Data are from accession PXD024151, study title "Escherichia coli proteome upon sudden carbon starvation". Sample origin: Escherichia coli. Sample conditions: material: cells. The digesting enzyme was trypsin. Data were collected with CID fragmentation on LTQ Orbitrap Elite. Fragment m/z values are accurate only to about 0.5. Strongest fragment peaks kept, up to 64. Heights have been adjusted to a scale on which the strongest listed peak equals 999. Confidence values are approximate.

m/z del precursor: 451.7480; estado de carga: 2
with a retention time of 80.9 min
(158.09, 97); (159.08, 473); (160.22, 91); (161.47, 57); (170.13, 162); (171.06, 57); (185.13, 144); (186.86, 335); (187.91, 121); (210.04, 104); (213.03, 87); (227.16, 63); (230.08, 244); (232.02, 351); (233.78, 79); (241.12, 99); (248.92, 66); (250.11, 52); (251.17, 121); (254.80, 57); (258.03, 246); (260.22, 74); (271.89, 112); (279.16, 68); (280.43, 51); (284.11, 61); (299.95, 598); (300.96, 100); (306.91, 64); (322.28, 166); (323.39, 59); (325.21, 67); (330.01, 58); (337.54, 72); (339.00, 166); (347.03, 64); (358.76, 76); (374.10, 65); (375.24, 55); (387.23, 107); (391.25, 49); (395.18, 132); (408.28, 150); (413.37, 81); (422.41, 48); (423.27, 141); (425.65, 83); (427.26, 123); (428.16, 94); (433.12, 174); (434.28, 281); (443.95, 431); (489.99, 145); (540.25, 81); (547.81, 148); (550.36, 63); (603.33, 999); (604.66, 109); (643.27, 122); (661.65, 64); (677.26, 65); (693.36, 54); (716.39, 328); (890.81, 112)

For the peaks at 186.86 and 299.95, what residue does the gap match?
The two peaks differ by 113.09; this matches leucine or isoleucine (L/I), residue mass 113.08.

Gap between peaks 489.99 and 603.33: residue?
They sit 113.34 apart, and that matches leucine or isoleucine (L/I) (residue mass 113.08).

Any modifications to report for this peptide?
No, there is none to report.

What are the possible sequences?
DAIIDDLK
How sure: firm, 99%
Other contenders: nothing close

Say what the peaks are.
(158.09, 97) [unknown]; (159.08, 473) [a2]; (160.22, 91) [unknown]; (161.47, 57) [unknown]; (170.13, 162) [unknown]; (171.06, 57) [unknown]; (185.13, 144) [unknown]; (186.86, 335) [b2]; (187.91, 121) [unknown]; (210.04, 104) [unknown]; (213.03, 87) [unknown]; (227.16, 63) [unknown]; (230.08, 244) [unknown]; (232.02, 351) [unknown]; (233.78, 79) [unknown]; (241.12, 99) [unknown]; (248.92, 66) [unknown]; (250.11, 52) [unknown]; (251.17, 121) [unknown]; (254.80, 57) [unknown]; (258.03, 246) [unknown]; (260.22, 74) [y2]; (271.89, 112) [a3]; (279.16, 68) [unknown]; (280.43, 51) [unknown]; (284.11, 61) [unknown]; (299.95, 598) [b3]; (300.96, 100) [unknown]; (306.91, 64) [unknown]; (322.28, 166) [unknown]; (323.39, 59) [unknown]; (325.21, 67) [unknown]; (330.01, 58) [unknown]; (337.54, 72) [unknown]; (339.00, 166) [unknown]; (347.03, 64) [unknown]; (358.76, 76) [y6(2+)]; (374.10, 65) [unknown]; (375.24, 55) [unknown]; (387.23, 107) [unknown]; (391.25, 49) [unknown]; (395.18, 132) [b4-H2O]; (408.28, 150) [unknown]; (413.37, 81) [unknown]; (422.41, 48) [unknown]; (423.27, 141) [unknown]; (425.65, 83) [unknown]; (427.26, 123) [unknown]; (428.16, 94) [unknown]; (433.12, 174) [unknown]; (434.28, 281) [unknown]; (443.95, 431) [unknown]; (489.99, 145) [y4]; (540.25, 81) [unknown]; (547.81, 148) [unknown]; (550.36, 63) [unknown]; (603.33, 999) [y5]; (604.66, 109) [unknown]; (643.27, 122) [b6]; (661.65, 64) [unknown]; (677.26, 65) [unknown]; (693.36, 54) [unknown]; (716.39, 328) [y6]; (890.81, 112) [unknown]

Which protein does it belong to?
Uncharacterized protein YffS (yffS, P76550), residues 110 to 117.

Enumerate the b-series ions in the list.
b2, b3 and b6.

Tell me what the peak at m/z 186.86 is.
For m/z 186.86, the assignment is b2: the first 2 residues (DA), charge 1+.